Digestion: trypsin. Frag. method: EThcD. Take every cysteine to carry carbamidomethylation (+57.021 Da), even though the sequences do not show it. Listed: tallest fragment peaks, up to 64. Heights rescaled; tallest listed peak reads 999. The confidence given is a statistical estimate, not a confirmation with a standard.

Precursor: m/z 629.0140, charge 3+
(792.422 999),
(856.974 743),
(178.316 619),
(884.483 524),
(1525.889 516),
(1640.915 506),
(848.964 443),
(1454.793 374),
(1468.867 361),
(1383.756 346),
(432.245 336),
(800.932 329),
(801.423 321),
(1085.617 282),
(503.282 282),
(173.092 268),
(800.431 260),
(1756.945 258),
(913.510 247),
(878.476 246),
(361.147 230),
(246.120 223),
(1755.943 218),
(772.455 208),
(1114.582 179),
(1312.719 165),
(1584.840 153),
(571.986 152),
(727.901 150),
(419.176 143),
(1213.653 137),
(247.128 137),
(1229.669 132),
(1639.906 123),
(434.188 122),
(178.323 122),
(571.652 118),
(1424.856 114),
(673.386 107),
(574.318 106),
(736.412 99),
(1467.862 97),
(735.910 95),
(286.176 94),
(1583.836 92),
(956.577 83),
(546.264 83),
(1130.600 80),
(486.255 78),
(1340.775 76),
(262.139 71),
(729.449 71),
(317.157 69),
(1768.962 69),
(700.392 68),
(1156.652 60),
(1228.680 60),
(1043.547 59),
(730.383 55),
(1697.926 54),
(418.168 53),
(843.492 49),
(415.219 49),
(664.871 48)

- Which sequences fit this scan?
  TAIEAAVVALEAAIKGDDK (0.99)

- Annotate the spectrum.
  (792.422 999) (z16²⁺),
(856.974 743) (y17²⁺),
(178.316 619) (unassigned),
(884.483 524) (z18²⁺),
(1525.889 516) (c16),
(1640.915 506) (c17),
(848.964 443) (z17²⁺),
(1454.793 374) (z15),
(1468.867 361) (c15),
(1383.756 346) (z14),
(432.245 336) (c4),
(800.932 329) (y16²⁺ iso1),
(801.423 321) (z8),
(1085.617 282) (c11),
(503.282 282) (c5),
(173.092 268) (b2),
(800.431 260) (y16²⁺),
(1756.945 258) (c18 iso1),
(913.510 247) (unassigned),
(878.476 246) (c18²⁺),
(361.147 230) (z3),
(246.120 223) (z2),
(1755.943 218) (c18),
(772.455 208) (c8),
(1114.582 179) (z11),
(1312.719 165) (z13),
(1584.840 153) (z16+H),
(571.986 152) (y17³⁺ iso1),
(727.901 150) (z15²⁺),
(419.176 143) (z4+H),
(1213.653 137) (z12),
(247.128 137) (z2+H),
(1229.669 132) (y12),
(1639.906 123) (c17-H),
(434.188 122) (y4),
(178.323 122) (unassigned),
(571.652 118) (y17³⁺),
(1424.856 114) (unassigned),
(673.386 107) (c7),
(574.318 106) (c6),
(736.412 99) (y15²⁺ iso1),
(1467.862 97) (c15-H),
(735.910 95) (y15²⁺),
(286.176 94) (b3),
(1583.836 92) (z16),
(956.577 83) (c10),
(546.264 83) (z5),
(1130.600 80) (y11),
(486.255 78) (b5),
(1340.775 76) (c14),
(262.139 71) (y2),
(729.449 71) (unassigned),
(317.157 69) (unassigned),
(1768.962 69) (z18+H),
(700.392 68) (y14²⁺),
(1156.652 60) (c12),
(1228.680 60) (unassigned),
(1043.547 59) (z10),
(730.383 55) (z7),
(1697.926 54) (z17+H),
(418.168 53) (z4),
(843.492 49) (c9),
(415.219 49) (b4),
(664.871 48) (y13²⁺)